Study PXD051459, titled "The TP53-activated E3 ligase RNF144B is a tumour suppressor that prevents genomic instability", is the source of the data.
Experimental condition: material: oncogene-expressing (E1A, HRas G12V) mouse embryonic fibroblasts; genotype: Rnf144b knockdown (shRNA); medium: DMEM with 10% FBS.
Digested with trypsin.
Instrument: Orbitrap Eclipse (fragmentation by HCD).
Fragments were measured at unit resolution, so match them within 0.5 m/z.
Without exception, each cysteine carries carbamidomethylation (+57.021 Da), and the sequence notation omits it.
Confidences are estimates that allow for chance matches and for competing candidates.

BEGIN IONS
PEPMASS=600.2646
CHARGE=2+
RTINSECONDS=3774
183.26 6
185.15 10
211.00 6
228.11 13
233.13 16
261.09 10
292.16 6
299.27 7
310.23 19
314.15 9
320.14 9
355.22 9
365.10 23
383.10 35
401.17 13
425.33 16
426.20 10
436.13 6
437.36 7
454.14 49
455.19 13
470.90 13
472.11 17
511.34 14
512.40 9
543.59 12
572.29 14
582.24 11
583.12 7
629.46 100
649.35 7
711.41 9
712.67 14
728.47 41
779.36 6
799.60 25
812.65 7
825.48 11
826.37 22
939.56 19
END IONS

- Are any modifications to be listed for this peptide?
  Yes, it carries cyclisation to pyroglutamate on the N-terminus.

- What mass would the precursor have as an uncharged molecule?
  A neutral mass of 1198.515 Da follows from (m/z − 1.00728) × 2.

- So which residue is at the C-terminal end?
  Lysine (K)

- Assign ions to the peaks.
  629.46 (y5); 454.14 (b5-H2O); 728.47 (y6); 383.10 (b4-H2O); 799.60 (y7); 365.10 (y6++); 310.23 (y2); 472.11 (b5); 425.33 (y3); 572.29 (y4); 401.17 (b4); 711.41 (y6-NH3); 314.15 (b3); 292.16 (y2-H2O)

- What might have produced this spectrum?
  (pyro)-QDSSAVGFDYK, probability 0.99

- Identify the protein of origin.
  Src substrate cortactin (Cttn, Q60598), residues 280 to 290.

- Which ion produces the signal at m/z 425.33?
  The peak at m/z 425.33 belongs to y3, i.e. the last 3 residues (DYK), charge 1+.